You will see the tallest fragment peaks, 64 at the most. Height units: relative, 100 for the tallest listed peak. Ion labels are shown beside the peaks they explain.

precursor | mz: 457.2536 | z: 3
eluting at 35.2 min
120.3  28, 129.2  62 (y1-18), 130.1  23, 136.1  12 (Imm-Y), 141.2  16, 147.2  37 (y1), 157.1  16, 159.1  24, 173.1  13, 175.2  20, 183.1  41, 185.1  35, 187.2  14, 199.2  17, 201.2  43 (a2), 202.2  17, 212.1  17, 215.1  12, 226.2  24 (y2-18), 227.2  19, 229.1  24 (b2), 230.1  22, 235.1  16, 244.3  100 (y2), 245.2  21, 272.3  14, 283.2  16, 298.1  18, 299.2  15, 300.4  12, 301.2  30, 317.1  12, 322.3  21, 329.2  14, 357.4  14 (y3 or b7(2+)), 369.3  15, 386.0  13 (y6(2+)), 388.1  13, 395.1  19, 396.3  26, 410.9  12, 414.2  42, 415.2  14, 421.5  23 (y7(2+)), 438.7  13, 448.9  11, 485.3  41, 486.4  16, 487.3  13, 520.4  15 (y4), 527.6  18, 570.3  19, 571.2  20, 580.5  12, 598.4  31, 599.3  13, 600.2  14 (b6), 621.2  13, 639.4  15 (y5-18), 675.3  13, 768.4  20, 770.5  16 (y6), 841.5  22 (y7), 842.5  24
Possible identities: {"LDNSVAIHYIPK": 0.99}
Theoretical neutral mass: 1368.7402 Da
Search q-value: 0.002
Organism: Homo sapiens
Neutral mass: 1368.739 Da

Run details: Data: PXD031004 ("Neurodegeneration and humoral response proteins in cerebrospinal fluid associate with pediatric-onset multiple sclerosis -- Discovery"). In terms of species, the sample is from Homo sapiens. The sample: material: cerebrospinal fluid; time: first demyelinating attack. Digestion of the proteins employed trypsin. The peptides were measured on Orbitrap Fusion. Fragments were measured at unit resolution, so match them within 0.5 m/z.